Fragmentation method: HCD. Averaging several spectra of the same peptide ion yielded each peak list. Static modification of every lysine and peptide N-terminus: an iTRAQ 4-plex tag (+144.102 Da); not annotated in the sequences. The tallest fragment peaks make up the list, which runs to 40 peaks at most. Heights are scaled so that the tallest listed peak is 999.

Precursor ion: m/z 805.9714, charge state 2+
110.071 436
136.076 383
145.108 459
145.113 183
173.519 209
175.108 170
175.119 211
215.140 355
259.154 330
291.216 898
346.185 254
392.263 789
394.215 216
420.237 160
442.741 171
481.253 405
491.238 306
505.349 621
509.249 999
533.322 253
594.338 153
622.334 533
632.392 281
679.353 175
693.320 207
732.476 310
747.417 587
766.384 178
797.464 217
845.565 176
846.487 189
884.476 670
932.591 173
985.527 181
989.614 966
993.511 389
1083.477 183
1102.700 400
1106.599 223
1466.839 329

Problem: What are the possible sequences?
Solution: NSYIGSLNILTK
Assignment confidence: secure

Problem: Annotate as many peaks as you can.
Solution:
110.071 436 unassigned
136.076 383 imm(Y)
145.108 459 intact tag
145.113 183 unassigned
173.519 209 unassigned
175.108 170 unassigned
175.119 211 unassigned
215.140 355 int. LT
259.154 330 b1
291.216 898 y1
346.185 254 b2
392.263 789 y2
394.215 216 unassigned
420.237 160 unassigned
442.741 171 unassigned
481.253 405 a3
491.238 306 b3-H2O
505.349 621 y3
509.249 999 b3
533.322 253 unassigned
594.338 153 a4
622.334 533 b4
632.392 281 unassigned
679.353 175 b5
693.320 207 unassigned
732.476 310 y5
747.417 587 unassigned
766.384 178 b6
797.464 217 precursor-NH3 2+
845.565 176 y6
846.487 189 unassigned
884.476 670 unassigned
932.591 173 y7
985.527 181 unassigned
989.614 966 y8
993.511 389 b8
1083.477 183 unassigned
1102.700 400 y9
1106.599 223 b9
1466.839 329 unassigned

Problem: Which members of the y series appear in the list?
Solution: y1, y2, y3, y5, y6, y7, y8 and y9.

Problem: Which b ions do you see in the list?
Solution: b1, b2, b3, b4, b5, b6, b8 and b9.

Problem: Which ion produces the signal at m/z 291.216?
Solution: m/z 291.216 is due to y1, that is, the last residue (K), charge 1+.